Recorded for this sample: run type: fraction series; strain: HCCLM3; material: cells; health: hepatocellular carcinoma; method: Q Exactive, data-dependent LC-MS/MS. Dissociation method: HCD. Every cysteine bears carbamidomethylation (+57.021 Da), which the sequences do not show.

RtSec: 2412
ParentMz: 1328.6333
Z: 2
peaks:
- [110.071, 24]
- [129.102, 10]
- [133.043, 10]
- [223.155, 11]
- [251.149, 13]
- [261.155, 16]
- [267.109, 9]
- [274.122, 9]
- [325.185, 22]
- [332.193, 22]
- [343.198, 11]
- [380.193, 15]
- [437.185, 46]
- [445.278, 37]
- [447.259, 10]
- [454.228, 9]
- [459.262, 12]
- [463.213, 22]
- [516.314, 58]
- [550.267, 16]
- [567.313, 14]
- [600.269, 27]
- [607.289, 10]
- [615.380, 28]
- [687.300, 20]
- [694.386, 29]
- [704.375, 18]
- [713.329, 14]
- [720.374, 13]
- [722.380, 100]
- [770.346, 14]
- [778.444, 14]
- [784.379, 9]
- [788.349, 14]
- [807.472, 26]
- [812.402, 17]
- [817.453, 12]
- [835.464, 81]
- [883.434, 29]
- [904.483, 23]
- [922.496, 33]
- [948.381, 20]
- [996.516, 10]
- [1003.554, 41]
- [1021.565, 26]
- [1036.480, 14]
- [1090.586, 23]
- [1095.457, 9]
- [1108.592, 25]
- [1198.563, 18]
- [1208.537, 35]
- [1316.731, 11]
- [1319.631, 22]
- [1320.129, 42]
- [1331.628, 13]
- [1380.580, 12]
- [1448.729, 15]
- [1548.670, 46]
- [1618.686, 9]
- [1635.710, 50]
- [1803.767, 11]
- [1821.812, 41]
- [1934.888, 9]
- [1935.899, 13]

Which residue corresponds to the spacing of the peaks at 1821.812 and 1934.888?
Gap: 113.076 | Match: leucine or isoleucine (L/I) | Residue mass: 113.084

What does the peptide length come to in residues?
25 residues in total.

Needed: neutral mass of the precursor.
2655.252 Da, which is the difference m/z − 1.00728 multiplied by 2.

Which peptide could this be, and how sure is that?
LGATIEHISVSPAGDLFCTSHSDNK
Probability: 0.99

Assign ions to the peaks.
110.071 Imm-H
129.102 y1-H2O
133.043 Imm-C(cam)
223.155 internal HI-CO
251.149 internal HI
261.155 y2
267.109 internal EH
325.185 b4-H2O
343.198 b4
380.193 internal IEH
454.228 internal PAGDL
463.213 y4
567.313 b6-H2O
600.269 y5
687.300 y6
694.386 a7
704.375 b7-H2O
722.380 b7
770.346 y7-H2O
788.349 y7
807.472 a8
817.453 b8-H2O
835.464 b8
904.483 b9-H2O
922.496 b9
948.381 y8
1003.554 b10-H2O
1021.565 b10
1036.480 y19^2
1090.586 b11-H2O
1095.457 y9
1108.592 b11
1198.563 b23^2
1208.537 y10
1319.631 p-H2O^2
1320.129 p-NH3^2
1380.580 y12
1448.729 b15
1548.670 y14
1618.686 y15-NH3
1635.710 y15
1803.767 y17-H2O
1821.812 y17
1934.888 y18
1935.899 y18 M+1